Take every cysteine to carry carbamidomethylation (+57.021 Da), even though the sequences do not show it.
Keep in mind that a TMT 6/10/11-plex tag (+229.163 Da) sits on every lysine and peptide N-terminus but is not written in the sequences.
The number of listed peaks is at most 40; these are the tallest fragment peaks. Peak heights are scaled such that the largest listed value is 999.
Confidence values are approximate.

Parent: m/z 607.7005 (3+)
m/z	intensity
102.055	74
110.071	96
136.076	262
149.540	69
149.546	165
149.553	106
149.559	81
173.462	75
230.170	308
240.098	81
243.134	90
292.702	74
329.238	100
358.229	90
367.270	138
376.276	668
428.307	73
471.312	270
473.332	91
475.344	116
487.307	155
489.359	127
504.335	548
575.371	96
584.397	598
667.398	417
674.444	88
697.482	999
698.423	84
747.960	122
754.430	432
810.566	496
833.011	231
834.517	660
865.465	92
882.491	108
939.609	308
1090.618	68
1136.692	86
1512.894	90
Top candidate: QIILLEQSYQK (prob. 0.99)
PTMs: only the fixed ones
Calculated monoisotopic mass: 1820.0813 Da
Bond coverage: 10 of 10
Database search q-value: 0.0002
Observed mass: 1820.080 Da
Order not shown by the fragments: none
Annotated peaks:
b4	697.482
y1	376.276
b3	584.397
y2	504.335
b5	810.566
y4	754.430
y3	667.398
intact tag	230.170
b6	939.609
b2	471.312
imm Y	136.076
y2-NH3	487.307
y5	882.491
y5-NH3	865.465
b1	358.229
internal LE	243.134
b8-H2O	1136.692
imm E	102.055

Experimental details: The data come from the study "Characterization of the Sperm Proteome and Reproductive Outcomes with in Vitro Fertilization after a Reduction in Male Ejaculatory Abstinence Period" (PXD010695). The specimen is from Homo sapiens. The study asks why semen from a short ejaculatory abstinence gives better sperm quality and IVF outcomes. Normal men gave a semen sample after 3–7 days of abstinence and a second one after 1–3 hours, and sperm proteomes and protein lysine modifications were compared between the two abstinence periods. Sperm proteins digested with trypsin; label-free LC-MS/MS proteomics and analysis of lysine modifications (trimethyl, butyryl, propionyl, malonyl). Recorded for this sample: material: sperm from semen; clinical group: normal. The digest was prepared with trypsin. The instrument was Orbitrap Fusion, and the fragmentation method was HCD.